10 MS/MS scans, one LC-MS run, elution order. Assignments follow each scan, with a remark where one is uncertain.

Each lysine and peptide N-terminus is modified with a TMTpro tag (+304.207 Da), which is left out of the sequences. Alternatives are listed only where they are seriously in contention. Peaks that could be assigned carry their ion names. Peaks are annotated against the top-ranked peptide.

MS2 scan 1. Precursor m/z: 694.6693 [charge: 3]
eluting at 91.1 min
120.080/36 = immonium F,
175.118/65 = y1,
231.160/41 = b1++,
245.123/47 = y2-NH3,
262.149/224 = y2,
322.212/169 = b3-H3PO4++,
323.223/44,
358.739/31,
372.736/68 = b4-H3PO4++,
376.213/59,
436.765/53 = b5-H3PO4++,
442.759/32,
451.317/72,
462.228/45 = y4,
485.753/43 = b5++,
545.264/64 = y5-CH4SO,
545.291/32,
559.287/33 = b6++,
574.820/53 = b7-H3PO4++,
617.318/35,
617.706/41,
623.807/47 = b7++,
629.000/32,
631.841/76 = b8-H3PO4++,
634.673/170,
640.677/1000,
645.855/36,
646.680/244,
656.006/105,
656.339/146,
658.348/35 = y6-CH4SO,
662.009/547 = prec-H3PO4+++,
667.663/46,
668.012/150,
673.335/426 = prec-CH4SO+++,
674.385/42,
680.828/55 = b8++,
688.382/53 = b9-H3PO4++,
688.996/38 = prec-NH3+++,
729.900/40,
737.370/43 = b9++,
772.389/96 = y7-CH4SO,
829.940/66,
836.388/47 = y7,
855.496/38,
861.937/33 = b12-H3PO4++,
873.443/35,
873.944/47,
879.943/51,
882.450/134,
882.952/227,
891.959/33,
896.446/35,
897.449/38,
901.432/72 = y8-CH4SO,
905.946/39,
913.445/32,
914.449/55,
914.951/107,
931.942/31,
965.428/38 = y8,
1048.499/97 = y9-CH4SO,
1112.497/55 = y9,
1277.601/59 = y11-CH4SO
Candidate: RLS[Phospho]TQFENLM[Oxidation]AESR - probable, 95%
Mods: phosphorylation on S3 and oxidation on M10 | Molecular formula: C78[13C]7H142N23[15N]2O31PS | Monoisotopic mass: 2080.9937 Da | Precursor error: -3.7 ppm | Explained intensity: 45%

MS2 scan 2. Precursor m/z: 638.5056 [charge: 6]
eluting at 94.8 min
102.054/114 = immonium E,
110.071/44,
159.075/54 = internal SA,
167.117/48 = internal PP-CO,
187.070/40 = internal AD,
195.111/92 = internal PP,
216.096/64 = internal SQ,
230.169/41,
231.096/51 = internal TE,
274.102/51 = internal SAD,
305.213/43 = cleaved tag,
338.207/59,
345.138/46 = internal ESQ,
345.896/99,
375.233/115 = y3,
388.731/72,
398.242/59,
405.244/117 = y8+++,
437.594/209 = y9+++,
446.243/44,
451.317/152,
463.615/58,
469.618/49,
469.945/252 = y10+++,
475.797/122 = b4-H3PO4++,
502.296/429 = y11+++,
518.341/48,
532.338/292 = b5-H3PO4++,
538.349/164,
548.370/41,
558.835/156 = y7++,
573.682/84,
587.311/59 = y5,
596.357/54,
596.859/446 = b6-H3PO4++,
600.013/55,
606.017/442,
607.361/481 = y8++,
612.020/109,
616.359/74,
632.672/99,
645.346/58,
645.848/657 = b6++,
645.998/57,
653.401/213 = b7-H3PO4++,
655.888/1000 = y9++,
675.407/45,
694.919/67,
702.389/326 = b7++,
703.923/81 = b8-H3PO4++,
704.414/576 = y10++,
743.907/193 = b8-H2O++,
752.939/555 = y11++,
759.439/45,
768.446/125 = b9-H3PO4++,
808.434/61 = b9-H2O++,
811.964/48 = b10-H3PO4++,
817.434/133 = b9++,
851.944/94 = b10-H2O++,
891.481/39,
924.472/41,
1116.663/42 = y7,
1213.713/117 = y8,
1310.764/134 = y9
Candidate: S[Phospho]KGSLEITESQSADAEPPPPPKPDLSR - possible, 50% / SKGS[Phospho]LEITESQSADAEPPPPPKPDLSR - possible, 50%

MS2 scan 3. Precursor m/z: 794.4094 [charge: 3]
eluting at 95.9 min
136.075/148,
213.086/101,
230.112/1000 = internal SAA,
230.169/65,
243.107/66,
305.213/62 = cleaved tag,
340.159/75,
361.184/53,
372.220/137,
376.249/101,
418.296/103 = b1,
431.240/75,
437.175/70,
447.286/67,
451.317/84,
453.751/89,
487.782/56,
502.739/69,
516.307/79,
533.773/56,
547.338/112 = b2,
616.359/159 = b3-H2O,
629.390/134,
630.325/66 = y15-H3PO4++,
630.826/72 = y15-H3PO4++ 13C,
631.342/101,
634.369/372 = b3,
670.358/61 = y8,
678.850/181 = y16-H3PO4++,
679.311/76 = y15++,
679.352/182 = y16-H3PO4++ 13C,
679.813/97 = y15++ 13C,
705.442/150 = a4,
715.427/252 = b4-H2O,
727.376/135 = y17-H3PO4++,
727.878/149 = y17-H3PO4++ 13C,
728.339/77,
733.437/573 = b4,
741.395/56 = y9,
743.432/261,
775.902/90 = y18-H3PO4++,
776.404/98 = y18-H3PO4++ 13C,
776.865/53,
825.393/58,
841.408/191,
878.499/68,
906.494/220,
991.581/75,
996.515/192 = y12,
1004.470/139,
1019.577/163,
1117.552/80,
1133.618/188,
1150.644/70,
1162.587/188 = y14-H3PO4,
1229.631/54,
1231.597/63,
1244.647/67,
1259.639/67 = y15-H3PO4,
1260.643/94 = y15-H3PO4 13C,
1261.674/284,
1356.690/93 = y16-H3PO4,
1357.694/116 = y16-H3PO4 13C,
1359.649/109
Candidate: LESVPPPPPS[Phospho]PSAAAAGAPGAR - probable, 95%
Mods: phosphorylation on S10 | Molecular formula: C96[13C]7H167N26[15N]2O34P | Monoisotopic mass: 2380.2113 Da | Precursor error: -2.1 ppm | Explained intensity: 55%

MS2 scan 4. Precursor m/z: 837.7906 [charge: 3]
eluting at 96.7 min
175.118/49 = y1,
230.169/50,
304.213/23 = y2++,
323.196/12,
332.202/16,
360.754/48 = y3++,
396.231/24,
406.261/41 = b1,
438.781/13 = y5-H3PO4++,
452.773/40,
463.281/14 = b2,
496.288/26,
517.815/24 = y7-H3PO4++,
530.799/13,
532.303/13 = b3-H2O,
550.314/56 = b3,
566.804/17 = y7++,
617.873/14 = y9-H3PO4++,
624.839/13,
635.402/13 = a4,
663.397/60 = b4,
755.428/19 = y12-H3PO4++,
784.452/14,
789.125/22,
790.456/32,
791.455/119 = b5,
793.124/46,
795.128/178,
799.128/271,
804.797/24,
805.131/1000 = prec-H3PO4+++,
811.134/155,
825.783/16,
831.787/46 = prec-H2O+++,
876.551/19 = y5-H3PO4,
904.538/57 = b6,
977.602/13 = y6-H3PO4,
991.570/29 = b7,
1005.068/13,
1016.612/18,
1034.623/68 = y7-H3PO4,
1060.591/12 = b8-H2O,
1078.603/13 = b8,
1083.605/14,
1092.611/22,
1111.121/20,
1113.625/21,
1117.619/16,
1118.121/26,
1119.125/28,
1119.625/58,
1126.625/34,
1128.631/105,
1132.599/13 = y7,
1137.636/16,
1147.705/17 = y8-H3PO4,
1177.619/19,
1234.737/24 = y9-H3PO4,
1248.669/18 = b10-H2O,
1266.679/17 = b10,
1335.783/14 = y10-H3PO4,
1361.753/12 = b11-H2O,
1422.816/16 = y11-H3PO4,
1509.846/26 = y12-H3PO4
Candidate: TGSLQLSSTSIGTSS[Phospho]LKR - possible, 55% / TGSLQLSSTSIGTS[Phospho]SLKR - possible, 40%

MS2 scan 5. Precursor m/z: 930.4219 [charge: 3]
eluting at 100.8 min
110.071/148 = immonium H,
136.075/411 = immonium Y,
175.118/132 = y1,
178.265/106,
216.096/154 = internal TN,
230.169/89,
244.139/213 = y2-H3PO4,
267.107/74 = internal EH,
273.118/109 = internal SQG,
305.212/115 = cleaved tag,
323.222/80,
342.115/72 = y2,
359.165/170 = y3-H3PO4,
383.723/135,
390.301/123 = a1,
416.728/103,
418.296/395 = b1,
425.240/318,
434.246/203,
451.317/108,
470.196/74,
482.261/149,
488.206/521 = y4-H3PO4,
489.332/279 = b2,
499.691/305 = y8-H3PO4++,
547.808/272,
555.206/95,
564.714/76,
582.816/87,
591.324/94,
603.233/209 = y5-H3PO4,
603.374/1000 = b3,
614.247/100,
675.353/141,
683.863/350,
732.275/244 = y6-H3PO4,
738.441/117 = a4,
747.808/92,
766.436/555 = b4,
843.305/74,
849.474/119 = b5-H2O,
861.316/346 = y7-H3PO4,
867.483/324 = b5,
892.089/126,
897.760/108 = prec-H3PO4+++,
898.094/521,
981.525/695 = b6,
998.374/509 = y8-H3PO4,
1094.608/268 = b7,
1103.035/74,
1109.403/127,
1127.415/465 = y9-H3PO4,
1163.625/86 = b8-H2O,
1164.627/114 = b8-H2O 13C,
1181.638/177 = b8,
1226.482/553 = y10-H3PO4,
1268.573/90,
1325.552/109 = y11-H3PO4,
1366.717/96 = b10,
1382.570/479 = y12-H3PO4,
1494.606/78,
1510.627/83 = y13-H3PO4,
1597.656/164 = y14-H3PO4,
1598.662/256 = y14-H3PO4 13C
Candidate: LANYTNLSQGVVEHEEDEDS[Phospho]R - confident, 99%
Mods: phosphorylation on S20 | Molecular formula: C107[13C]7H179N30[15N]2O47P | Monoisotopic mass: 2788.2514 Da | Precursor error: -2.7 ppm | Explained intensity: 73%

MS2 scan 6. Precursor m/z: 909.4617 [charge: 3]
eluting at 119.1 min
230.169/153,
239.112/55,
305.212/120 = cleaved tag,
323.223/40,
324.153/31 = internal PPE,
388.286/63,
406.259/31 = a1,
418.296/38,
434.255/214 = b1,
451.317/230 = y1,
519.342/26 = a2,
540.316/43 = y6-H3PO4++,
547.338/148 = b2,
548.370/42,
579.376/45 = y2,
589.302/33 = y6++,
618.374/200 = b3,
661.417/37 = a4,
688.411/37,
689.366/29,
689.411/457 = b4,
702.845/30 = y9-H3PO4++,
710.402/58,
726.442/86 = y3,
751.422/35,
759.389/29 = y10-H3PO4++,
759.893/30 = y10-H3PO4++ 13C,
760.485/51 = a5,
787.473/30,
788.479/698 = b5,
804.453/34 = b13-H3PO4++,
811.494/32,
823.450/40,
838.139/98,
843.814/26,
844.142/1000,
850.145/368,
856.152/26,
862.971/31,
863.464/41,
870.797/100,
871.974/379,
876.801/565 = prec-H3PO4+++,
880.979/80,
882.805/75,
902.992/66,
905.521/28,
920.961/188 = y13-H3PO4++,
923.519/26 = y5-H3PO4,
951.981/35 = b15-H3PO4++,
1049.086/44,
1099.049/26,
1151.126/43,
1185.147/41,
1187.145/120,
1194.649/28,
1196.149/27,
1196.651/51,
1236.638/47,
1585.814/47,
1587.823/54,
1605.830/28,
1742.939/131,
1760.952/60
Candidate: ELAAVPPELTGS[Phospho]RQS[Phospho]FQK - likely, 75% / ELAAVPPELT[Phospho]GSRQS[Phospho]FQK - unlikely, 25%

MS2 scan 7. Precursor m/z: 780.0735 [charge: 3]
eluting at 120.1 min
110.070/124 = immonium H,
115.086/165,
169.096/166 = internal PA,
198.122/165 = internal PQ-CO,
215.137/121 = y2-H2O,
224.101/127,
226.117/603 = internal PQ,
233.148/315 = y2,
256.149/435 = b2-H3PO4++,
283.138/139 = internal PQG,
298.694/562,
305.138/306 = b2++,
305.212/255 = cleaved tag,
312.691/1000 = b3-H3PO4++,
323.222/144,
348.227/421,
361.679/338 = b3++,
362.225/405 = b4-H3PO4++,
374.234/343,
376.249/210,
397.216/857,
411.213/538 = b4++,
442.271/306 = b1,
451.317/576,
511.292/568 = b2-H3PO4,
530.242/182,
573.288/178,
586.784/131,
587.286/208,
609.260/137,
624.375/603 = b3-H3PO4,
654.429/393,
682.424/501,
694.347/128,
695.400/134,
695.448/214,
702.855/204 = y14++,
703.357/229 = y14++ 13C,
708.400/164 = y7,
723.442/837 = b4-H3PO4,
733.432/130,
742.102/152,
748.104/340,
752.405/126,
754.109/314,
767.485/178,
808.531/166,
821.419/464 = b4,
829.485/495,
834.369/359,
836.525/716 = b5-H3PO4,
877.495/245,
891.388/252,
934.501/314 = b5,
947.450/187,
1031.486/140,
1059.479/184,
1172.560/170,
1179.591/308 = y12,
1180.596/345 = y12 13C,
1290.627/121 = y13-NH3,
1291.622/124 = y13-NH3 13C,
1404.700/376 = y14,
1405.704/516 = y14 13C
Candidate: HS[Phospho]LVLPQGGVEEHGPAITL - probable, 90%
Mods: phosphorylation on S2 | Molecular formula: C95[13C]7H166N25[15N]2O33P | Monoisotopic mass: 2337.2055 Da | Precursor error: -2.9 ppm | Explained intensity: 55%

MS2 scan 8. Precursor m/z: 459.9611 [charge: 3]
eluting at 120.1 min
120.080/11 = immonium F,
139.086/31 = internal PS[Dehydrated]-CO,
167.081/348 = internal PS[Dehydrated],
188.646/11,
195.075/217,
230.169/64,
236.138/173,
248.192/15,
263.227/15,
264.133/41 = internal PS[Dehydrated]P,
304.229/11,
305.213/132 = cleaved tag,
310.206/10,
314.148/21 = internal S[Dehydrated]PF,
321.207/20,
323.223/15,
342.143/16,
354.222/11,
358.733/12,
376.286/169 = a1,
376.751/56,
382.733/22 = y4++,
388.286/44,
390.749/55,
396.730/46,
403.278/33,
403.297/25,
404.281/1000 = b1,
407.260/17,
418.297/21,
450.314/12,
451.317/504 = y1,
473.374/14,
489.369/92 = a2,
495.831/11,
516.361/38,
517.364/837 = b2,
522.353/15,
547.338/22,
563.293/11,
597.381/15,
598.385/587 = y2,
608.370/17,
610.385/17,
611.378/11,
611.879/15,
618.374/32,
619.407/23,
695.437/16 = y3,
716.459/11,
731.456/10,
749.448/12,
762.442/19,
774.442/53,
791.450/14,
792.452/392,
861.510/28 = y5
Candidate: VIPS[Dehydrated]PFK - probable, 90%
Mods: dehydration on S4 | Molecular formula: C55[13C]14H110N10[15N]4O14 | Monoisotopic mass: 1376.8677 Da | Precursor error: -4.5 ppm | Explained intensity: 70%

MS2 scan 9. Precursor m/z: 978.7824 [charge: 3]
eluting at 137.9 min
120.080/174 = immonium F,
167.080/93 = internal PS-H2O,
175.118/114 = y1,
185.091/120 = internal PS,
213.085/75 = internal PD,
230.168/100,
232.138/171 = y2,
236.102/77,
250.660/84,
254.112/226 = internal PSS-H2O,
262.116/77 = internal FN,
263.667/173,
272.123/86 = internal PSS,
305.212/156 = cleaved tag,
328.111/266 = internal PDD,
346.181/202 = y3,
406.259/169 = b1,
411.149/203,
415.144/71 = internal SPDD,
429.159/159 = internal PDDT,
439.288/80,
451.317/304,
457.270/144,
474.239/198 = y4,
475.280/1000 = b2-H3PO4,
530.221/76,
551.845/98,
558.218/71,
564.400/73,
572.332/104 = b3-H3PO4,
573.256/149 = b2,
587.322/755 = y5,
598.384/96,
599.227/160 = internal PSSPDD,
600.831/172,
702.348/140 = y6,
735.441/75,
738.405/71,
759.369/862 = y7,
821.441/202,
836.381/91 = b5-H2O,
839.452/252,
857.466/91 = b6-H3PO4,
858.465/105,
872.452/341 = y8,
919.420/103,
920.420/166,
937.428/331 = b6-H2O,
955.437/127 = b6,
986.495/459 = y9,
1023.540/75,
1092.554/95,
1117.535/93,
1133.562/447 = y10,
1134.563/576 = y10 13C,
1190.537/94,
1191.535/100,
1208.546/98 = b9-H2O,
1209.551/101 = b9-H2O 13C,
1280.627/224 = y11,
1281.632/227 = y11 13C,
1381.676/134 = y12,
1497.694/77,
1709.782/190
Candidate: TS[Phospho]PPSTPSSPDDTFFNLGDLQNGR - confident, 98%
Mods: phosphorylation on S2 | Molecular formula: C117[13C]7H190N31[15N]2O47P | Monoisotopic mass: 2933.3405 Da | Precursor error: -5.2 ppm | Explained intensity: 72%

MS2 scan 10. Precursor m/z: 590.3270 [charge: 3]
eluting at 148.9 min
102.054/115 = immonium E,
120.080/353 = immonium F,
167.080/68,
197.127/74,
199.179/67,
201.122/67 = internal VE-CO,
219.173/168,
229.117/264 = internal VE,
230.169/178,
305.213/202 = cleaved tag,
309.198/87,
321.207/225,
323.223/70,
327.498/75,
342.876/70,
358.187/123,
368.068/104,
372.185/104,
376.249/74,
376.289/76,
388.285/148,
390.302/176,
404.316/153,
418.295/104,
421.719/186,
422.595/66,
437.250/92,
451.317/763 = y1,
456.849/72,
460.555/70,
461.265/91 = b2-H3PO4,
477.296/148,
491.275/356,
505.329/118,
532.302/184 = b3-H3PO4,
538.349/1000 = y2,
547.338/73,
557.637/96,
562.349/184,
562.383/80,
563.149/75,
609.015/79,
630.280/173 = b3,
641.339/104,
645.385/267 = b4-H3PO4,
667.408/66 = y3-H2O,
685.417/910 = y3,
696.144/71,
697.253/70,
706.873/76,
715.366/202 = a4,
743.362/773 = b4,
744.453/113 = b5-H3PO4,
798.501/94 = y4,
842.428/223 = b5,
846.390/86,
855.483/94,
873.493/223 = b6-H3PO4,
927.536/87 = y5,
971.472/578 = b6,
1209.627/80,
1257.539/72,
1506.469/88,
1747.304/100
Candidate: SS[Phospho]AIVEIFSK - possible, 60% / S[Phospho]SAIVEIFSK - possible, 40%

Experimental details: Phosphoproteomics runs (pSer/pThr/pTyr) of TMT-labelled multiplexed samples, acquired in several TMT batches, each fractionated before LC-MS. Experimental condition: fraction: 7. The protease used was trypsin. Fragmentation method: HCD.